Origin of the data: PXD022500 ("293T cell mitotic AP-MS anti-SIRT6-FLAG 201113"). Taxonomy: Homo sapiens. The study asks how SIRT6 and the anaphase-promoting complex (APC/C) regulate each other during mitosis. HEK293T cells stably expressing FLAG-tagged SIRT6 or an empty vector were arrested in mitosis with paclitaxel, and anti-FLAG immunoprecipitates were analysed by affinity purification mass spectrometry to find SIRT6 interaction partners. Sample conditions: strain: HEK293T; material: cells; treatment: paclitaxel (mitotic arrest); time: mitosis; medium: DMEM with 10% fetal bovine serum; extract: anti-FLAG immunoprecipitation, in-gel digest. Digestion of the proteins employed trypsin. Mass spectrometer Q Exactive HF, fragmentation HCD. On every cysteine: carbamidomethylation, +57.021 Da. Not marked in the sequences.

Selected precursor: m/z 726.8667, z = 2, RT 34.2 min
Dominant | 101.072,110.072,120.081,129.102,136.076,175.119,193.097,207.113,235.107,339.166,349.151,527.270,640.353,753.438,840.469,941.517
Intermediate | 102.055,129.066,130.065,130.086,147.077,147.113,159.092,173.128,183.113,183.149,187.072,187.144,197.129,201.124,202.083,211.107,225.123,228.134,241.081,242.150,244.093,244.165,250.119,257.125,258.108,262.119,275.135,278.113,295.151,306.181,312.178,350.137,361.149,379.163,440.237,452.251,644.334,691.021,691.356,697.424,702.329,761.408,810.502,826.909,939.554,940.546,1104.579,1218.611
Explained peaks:
y_1: 175.119
y_2: 312.178
y_3: 440.237
y_4: 527.270
y_5: 640.353
y_6: 753.438
y_7: 840.469
y_8: 941.517
y_9: 1104.579
b_2: 235.107
b_3: 349.151
y_2-NH3: 295.151
a_2: 207.113
int. SL-CO: 173.128
int. SL-H2O: 183.113
int. SL: 201.124
int. NY-CO: 250.119
int. FN: 262.119
int. NY: 278.113
int. NYT-H2O: 361.149
int. NYT: 379.163
immonium Q: 101.072
immonium H: 110.072
immonium F: 120.081
immonium Y: 136.076
First choice: SFNYTSLLSQHR [0.99]
Modifications: none; Chemical formula: C64H97N19O20; Theoretical neutral mass: 1451.7157 Da; Mass error: +2.1 ppm; Intensity explained: 57%; Bond coverage: 10 of 11; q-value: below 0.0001; From protein: Zinc finger protein 62 homolog (ZFP62, Q8NB50); Location: 625-636; Taxon: Homo sapiens; Stretches of unproven order: S1-F2